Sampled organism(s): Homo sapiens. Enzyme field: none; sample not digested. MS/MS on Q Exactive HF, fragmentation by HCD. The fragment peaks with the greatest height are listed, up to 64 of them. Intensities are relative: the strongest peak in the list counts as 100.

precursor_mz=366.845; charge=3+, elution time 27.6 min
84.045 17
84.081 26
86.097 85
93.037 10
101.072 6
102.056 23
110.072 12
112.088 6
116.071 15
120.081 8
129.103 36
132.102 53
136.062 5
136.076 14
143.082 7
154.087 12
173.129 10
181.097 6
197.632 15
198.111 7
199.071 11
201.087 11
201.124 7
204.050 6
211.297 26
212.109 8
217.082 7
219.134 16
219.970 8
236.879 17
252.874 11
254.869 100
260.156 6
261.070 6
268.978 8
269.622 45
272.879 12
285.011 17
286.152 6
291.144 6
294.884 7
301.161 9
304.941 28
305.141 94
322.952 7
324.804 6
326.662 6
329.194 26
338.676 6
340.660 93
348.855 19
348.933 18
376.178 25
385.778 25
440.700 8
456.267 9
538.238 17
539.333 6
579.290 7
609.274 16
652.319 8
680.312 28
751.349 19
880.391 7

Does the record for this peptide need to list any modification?
Negative.

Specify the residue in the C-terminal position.
That is leucine or isoleucine (L/I).

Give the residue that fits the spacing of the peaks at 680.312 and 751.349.
With a residue mass of 71.037, alanine (A) matches the gap of 71.037.

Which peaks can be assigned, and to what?
84.045  E-H2O immonium
86.097  L/I immonium
102.056  E immonium
110.072  H immonium
112.088  R-NH3 immonium
132.102  y1
143.082  internal AA
199.071  internal ES-H2O
201.087  internal AE
201.124  y2-H2O
212.109  b3²⁺
217.082  internal ES
219.134  y2
269.622  b4²⁺
286.152  b2
305.141  b5²⁺
340.660  b6²⁺
376.178  b7²⁺
440.700  b8²⁺
538.238  b4
609.274  b5
652.319  a6
680.312  b6
751.349  b7
880.391  b8

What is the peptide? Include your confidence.
1. REHDAAAESL (0.99)

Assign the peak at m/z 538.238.
m/z 538.238 is assigned as b4, that is, the first 4 residues (REHD), charge 1+.

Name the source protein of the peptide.
Suppressor of IKBKE 1 (SIKE1, Q9BRV8), residues 20 to 29.

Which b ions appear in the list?
b2, b3, b4, b5, b6, b7 and b8.